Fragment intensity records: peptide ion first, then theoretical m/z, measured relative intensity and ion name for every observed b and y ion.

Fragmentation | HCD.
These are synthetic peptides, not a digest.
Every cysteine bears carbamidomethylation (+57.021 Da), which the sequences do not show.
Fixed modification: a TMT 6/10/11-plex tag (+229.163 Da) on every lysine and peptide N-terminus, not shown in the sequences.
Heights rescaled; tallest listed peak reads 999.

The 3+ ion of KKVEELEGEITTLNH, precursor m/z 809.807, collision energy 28
156.077; I=999 "y1"
270.120; I=440 "y2"
383.204; I=100 "y3"
484.251; I=100 "y4"
522.381; I=40 "b3^2+"
585.299; I=80 "y5"
586.902; I=120 "b4^2+"
651.423; I=180 "b5^2+"
698.383; I=40 "y6"
707.965; I=70 "b6^2+"
772.487; I=240 "b7^2+"
865.519; I=579 "b9^2+"
922.061; I=410 "b10^2+"
972.585; I=350 "b11^2+"
1023.109; I=310 "b12^2+"
1079.651; I=200 "b13^2+"
1136.672; I=879 "b14^2+"

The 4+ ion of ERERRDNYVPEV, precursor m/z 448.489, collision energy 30
118.086; I=240 "y1"
344.182; I=20 "y3"
357.867; I=20 "b6^3+"
395.881; I=70 "b7^3+"
400.732; I=10 "b4^2+"
450.236; I=380 "b8^3+"
478.248; I=20 "y11^3+"
478.783; I=20 "b5^2+"
483.258; I=999 "b9^3+"
515.609; I=130 "b10^3+"
536.296; I=20 "b6^2+"
558.623; I=879 "b11^3+"
644.357; I=20 "b3"
674.850; I=40 "b8^2+"
724.384; I=90 "b9^2+"

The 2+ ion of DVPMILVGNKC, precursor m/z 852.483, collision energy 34
179.048; I=20 "y1"
345.197; I=999 "b1"
444.266; I=599 "b2"
536.306; I=80 "y2"
541.318; I=60 "b3"
650.349; I=60 "y3"
672.359; I=140 "b4"
707.371; I=260 "y4"
785.443; I=120 "b5"
806.439; I=130 "y5"
898.527; I=90 "b6"
919.523; I=100 "y6"
997.595; I=30 "b7"
1032.607; I=30 "y7"
1054.617; I=10 "b8"
1163.648; I=10 "y8"
1260.701; I=70 "y9"

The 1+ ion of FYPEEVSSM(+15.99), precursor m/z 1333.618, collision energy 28
377.239; I=280 "b1"
540.302; I=999 "b2"
637.355; I=30 "b3"
766.397; I=280 "b4"
794.324; I=350 "y7"
895.440; I=799 "b5"
957.387; I=240 "y8"
994.508; I=979 "b6"
1081.540; I=410 "b7"
1168.572; I=340 "b8"

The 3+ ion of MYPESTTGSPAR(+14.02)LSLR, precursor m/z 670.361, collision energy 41
175.119; I=679 "y1"
288.203; I=50 "y2"
361.211; I=789 "b1"
365.240; I=110 "y6^2+"
375.235; I=80 "y3"
413.767; I=50 "y7^2+"
457.283; I=30 "y8^2+"
485.793; I=40 "y9^2+"
488.319; I=130 "y4"
524.274; I=999 "b2"
630.357; I=90 "y12^2+"
694.878; I=60 "y13^2+"
743.405; I=220 "y14^2+"
750.369; I=320 "b4"
824.936; I=60 "y15^2+"
837.401; I=90 "b5"
917.982; I=60 "b15^2+"
938.449; I=50 "b6"

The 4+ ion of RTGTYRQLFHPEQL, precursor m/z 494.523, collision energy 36
132.102; I=100 "y1"
260.160; I=50 "y2"
322.189; I=10 "b6^3+"
364.875; I=20 "b7^3+"
402.570; I=50 "b8^3+"
451.593; I=230 "b9^3+"
482.780; I=40 "b6^2+"
486.256; I=50 "y4"
497.279; I=999 "b10^3+"
529.630; I=50 "b11^3+"
546.809; I=30 "b7^2+"
572.644; I=210 "b12^3+"
603.351; I=80 "b8^2+"
615.330; I=30 "b13^3+"
676.885; I=440 "b9^2+"
745.415; I=380 "b10^2+"
858.463; I=10 "b12^2+"

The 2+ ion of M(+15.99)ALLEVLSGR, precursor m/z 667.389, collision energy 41
175.119; I=889 "y1"
232.140; I=176 "y2"
319.172; I=198 "y3"
377.206; I=187 "b1"
432.257; I=209 "y4"
448.243; I=110 "b2"
531.325; I=758 "y5"
561.327; I=154 "b3"
660.367; I=318 "y6"
674.411; I=143 "b4"
773.452; I=340 "y7"
803.453; I=340 "b5"
886.536; I=450 "y8"
902.522; I=110 "b6"
957.573; I=999 "y9"

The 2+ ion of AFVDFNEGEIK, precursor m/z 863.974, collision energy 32
301.207; I=549 "b1"
376.276; I=689 "y1"
448.276; I=579 "b2"
489.360; I=410 "y2"
547.344; I=360 "b3"
618.402; I=80 "y3"
662.371; I=999 "b4"
675.424; I=420 "y4"
804.466; I=160 "y5"
809.440; I=150 "b5"
918.509; I=190 "y6"
923.482; I=140 "b6"
1052.525; I=180 "b7"
1065.578; I=460 "y7"
1109.547; I=60 "b8"
1180.605; I=270 "y8"
1238.589; I=240 "b9"
1279.673; I=130 "y9"
1351.673; I=110 "b10"
1426.742; I=150 "y10"

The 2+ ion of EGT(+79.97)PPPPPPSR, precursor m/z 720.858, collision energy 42
175.119; I=210 "y1"
359.213; I=270 "b1"
416.234; I=190 "b2"
422.737; I=20 "y8^2+"
456.257; I=140 "y4"
553.309; I=230 "y5"
650.362; I=420 "y6"
694.301; I=30 "b4"
747.415; I=320 "y7"
844.468; I=999 "y8"

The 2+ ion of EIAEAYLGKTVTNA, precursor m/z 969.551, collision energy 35
359.213; I=999 "b1"
472.297; I=549 "b2"
543.334; I=370 "b3"
672.377; I=559 "b4"
717.424; I=589 "b9^2+"
743.414; I=629 "b5"
767.948; I=569 "b10^2+"
817.482; I=490 "b11^2+"
862.520; I=110 "y6"
868.006; I=150 "b12^2+"
906.477; I=440 "b6"
919.541; I=370 "y7"
925.027; I=350 "b13^2+"
1019.561; I=220 "b7"
1032.625; I=200 "y8"
1076.583; I=100 "b8"
1195.688; I=150 "y9"
1266.725; I=110 "y10"
1395.768; I=180 "y11"
1466.805; I=120 "y12"

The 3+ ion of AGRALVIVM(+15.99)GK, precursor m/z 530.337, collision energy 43
257.669; I=390 "b3^2+"
290.670; I=34 "y3^2+"
293.187; I=119 "b4^2+"
301.207; I=102 "b1"
340.204; I=17 "y4^2+"
349.729; I=423 "b5^2+"
376.276; I=525 "y1"
399.263; I=711 "b6^2+"
433.297; I=999 "y2"
455.805; I=880 "b7^2+"
505.340; I=390 "b8^2+"
514.330; I=51 "b3"
580.333; I=135 "y3"
585.367; I=51 "b4"
679.401; I=85 "y4"
698.451; I=152 "b5"
792.485; I=17 "y5"
797.519; I=288 "b6"
910.604; I=203 "b7"
1009.672; I=85 "b8"
1213.729; I=85 "b10"

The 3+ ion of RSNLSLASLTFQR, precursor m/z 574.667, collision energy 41
175.119; I=849 "y1"
193.639; I=110 "b1^2+"
237.155; I=60 "b2^2+"
294.177; I=390 "b3^2+"
303.178; I=170 "y2"
350.719; I=130 "b4^2+"
386.271; I=60 "b1"
394.235; I=969 "b5^2+"
450.777; I=559 "b6^2+"
468.269; I=120 "y8^2+"
473.303; I=70 "b2"
486.295; I=639 "b7^2+"
529.811; I=789 "b8^2+"
551.294; I=689 "y4"
586.353; I=180 "b9^2+"
587.346; I=140 "b3"
636.877; I=190 "b10^2+"
664.378; I=370 "y5"
700.430; I=100 "b4"
751.410; I=919 "y6"
787.462; I=360 "b5"
822.447; I=999 "y7"
900.546; I=150 "b6"
935.531; I=280 "y8"
971.584; I=110 "b7"
1022.563; I=280 "y9"
1058.616; I=140 "b8"
1135.647; I=40 "y10"
1171.700; I=30 "b9"
1249.690; I=30 "y11"
1336.722; I=40 "y12"

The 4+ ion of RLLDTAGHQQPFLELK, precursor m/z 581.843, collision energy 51
193.639; I=100 "b1^2+"
250.181; I=30 "b2^2+"
306.723; I=40 "b3^2+"
364.237; I=779 "b4^2+"
376.276; I=589 "y1"
386.271; I=130 "b1"
407.902; I=120 "b9^3+"
414.761; I=250 "b5^2+"
450.279; I=280 "b6^2+"
450.588; I=10 "b10^3+"
478.790; I=999 "b7^2+"
489.360; I=430 "y2"
499.355; I=40 "b2"
547.319; I=220 "b8^2+"
611.349; I=70 "b9^2+"
612.439; I=60 "b3"
618.402; I=260 "y3"
675.378; I=10 "b10^2+"
727.466; I=380 "b4"
731.486; I=150 "y4"
799.449; I=20 "y12^2+"
828.514; I=80 "b5"
878.555; I=50 "y5"
899.551; I=110 "b6"
956.573; I=420 "b7"
975.608; I=20 "y6"
1093.632; I=20 "b8"

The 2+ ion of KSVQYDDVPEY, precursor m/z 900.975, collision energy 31
311.124; I=20 "y2"
408.177; I=240 "y3"
532.829; I=20 "b5^2+"
587.428; I=40 "b1"
590.342; I=110 "b6^2+"
647.856; I=999 "b7^2+"
697.390; I=220 "b8^2+"
745.916; I=20 "b9^2+"
773.529; I=30 "b3"
810.438; I=30 "b10^2+"
1064.651; I=10 "b5"
1179.677; I=30 "b6"
1294.704; I=300 "b7"
1393.773; I=110 "b8"